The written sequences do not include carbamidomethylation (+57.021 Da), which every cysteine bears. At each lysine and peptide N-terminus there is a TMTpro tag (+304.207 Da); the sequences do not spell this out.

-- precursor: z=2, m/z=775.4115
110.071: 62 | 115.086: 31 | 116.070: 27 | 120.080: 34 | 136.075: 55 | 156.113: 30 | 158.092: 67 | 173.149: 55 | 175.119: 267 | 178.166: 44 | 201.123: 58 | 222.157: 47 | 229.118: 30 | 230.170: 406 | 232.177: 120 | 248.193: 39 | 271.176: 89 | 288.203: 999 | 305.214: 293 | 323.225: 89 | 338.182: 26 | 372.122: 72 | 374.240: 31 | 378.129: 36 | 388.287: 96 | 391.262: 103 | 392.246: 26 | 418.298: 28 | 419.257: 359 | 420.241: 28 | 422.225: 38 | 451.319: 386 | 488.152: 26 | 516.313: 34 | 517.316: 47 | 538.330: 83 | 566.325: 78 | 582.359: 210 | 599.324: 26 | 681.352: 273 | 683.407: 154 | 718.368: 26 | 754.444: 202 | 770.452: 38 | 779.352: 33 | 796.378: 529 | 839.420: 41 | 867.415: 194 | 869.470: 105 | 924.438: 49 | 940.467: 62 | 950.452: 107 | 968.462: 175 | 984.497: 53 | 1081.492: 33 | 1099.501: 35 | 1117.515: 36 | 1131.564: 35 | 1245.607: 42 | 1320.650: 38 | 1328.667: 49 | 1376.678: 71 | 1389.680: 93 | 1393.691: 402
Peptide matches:
- NFDDATMK | 0.99
Modifications: only the fixed ones | Elemental formula: C55[13C]14H110N12[15N]4O21S | Calculated monoisotopic mass: 1548.8103 Da | Mass error: -1.2 ppm | Explained intensity: 48% | Bonds covered: 7 of 7 | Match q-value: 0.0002 | Protein match: Calponin-2 (Cnn2, Q08093) | Location: 153-160 | Species: Mus musculus | Observed mass: 1548.808 Da | Order not fixed by the main ion series: none
Interpreted peaks: b4+ at 796.378; y1+ at 451.319; b1+ at 419.257; tag ion at 305.214; b3+ at 681.352; y2+ at 582.359; y4+ at 754.444; b5+ at 867.415; b6+ at 968.462; y3+ at 683.407; b6-H2O+ at 950.452; y5+ at 869.470; a1+ at 391.262; a2+ at 538.330; b2+ at 566.325; a6+ at 940.467; y6+ at 984.497; a5+ at 839.420; internal-FDD at 378.129; y7+ at 1131.564; b7+ at 1099.501; imm F at 120.080; b4-NH3+ at 779.352; b7-H2O+ at 1081.492

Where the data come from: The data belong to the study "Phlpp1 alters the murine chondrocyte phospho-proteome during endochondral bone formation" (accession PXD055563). The sample was sourced from Mus musculus. The sample: material: chondrocytes; extract: total protein (unenriched); fraction: 01. Proteolytic enzyme: trypsin. MS/MS acquired on Orbitrap Fusion Lumos.